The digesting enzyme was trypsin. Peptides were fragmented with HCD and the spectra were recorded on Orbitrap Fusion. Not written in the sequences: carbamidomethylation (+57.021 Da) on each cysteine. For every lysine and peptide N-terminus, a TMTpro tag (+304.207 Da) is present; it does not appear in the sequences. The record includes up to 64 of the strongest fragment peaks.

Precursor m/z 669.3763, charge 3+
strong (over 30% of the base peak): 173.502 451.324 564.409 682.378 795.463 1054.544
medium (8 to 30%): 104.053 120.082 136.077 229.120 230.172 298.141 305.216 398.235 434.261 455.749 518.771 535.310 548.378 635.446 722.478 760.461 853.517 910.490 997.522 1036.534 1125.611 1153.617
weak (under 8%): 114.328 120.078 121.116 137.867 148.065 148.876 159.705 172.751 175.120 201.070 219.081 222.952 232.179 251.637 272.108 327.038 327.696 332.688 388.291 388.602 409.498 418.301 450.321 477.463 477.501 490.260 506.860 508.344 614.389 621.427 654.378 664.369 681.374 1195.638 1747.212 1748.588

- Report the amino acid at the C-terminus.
  That is lysine (K).

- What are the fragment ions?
  451.324 -> y1 +K, 564.409 -> y2 +I, 635.446 -> y3 +A, 722.478 -> y4 +S, 853.517 -> y5 +M, 434.261 -> b1 +E, 535.310 -> b2 +T, 682.378 -> b3 +F, 795.463 -> b4 +I, 910.490 -> b5 +D, 997.522 -> b6 +S, 1054.544 -> b7 +G, 1153.617 -> b8 +V, 664.369 -> b3-H2O, 1036.534 -> b7-H2O, 654.378 -> a3, 201.070 -> internal MS-H2O, 219.081 -> internal MS, 229.120 -> internal ID, 104.053 -> Imm-M, 120.082 -> Imm-F, 305.216 -> whole tag

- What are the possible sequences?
  1) ETFIDSGVMSAIK	0.99

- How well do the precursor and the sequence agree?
  The expected m/z is 669.3756, making the error +1.0 ppm.

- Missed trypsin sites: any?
  It has none.

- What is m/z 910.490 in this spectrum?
  The signal at m/z 910.490 corresponds to b5, namely the first 5 residues (ETFID), charge 1+.